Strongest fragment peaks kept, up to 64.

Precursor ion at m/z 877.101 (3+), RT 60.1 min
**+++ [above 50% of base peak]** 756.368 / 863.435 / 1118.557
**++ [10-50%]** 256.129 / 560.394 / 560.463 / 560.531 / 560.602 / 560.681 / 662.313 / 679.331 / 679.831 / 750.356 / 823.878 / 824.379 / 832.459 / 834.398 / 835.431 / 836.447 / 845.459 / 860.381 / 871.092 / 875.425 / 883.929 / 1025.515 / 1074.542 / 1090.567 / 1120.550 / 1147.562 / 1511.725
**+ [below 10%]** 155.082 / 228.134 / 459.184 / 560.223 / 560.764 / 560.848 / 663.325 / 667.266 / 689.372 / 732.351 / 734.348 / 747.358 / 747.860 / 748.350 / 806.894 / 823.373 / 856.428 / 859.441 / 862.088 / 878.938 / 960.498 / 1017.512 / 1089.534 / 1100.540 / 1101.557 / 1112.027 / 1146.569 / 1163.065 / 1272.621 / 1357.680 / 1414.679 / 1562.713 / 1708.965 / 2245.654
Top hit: RNFSSGTIPGTPGPNGEDGVEQTAIK (0.90)
Theoretical neutral mass: 2628.2780 Da
Cleavages seen: 11 of 25
Protein: Zinc finger MIZ domain-containing protein 2 (ZMIZ2, Q8NF64)
Location: 570-595
Species: Homo sapiens
Residues whose order the peaks leave open: R1-T7, P14-N15, E17-D18, G19-V20, E21-K26
Matched peaks: 689.372 y6; 845.459 y8; 1089.534 y10; 1146.569 y11; 1357.680 y13; 679.331 y13++; 1414.679 y14; 1511.725 y15; 756.368 y15++; 806.894 y16++; 883.929 y18++; 750.356 b7; 863.435 b8; 960.498 b9; 1017.512 b10; 1118.557 b11; 1272.621 b13; 747.358 y15-H2O++; 747.860 y15-NH3++; 875.425 y18-NH3++; 732.351 b7-H2O; 1100.540 b11-H2O; 1090.567 a11; 871.092 parent-H2O+++; 155.082 int. PG; 256.129 int. PGT; 679.831 y13++ isotope

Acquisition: The sample originates from Homo sapiens. The study asks how much of the proteome change seen in cell-cycle-arrested human NB4 myeloid leukemia cells reflects arrest-specific stress rather than normal cell cycle regulation. Cells were arrested in G0/G1 by serum starvation, in S phase by hydroxyurea or in G2 by the CDK1 inhibitor RO-3306, in triplicate. Label-free proteomes were compared with each other and with an earlier elutriation dataset. Sample details: strain: NB4; material: cells; medium: RPMI-1640; method: label-free nanoLC-MS/MS, Q Exactive, Top10 HCD. Digested with trypsin. Acquired with HCD fragmentation.